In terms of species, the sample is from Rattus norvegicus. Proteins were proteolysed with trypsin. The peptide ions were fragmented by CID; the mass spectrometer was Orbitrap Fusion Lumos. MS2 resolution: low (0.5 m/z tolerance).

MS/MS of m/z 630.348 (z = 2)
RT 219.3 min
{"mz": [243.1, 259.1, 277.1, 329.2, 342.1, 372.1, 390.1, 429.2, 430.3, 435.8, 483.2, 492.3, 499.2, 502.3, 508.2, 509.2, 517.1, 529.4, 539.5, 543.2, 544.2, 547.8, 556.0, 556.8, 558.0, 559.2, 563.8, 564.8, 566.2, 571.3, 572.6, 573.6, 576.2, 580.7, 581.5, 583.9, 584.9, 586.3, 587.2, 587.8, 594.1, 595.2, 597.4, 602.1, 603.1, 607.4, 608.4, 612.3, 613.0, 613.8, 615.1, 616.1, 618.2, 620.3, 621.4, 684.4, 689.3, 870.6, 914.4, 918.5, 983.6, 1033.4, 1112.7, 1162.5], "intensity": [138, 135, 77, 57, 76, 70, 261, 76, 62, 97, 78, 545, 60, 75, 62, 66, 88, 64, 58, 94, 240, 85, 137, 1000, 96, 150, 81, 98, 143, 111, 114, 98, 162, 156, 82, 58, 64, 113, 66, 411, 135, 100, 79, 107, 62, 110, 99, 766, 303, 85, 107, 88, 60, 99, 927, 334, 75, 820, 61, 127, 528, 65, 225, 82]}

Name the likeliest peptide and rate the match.
[TMT6plex]-VELLGELEE
Confidence: 0.99

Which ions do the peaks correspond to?
y2-H2O at 259.1, y2 at 277.1, b1 at 329.2, y3-H2O at 372.1, y3 at 390.1, a3 at 543.2, b3 at 571.3, y5 at 576.2, precursor-H2O++ at 621.4, b4 at 684.4, y6 at 689.3, b6 at 870.6, b7 at 983.6, b8 at 1112.7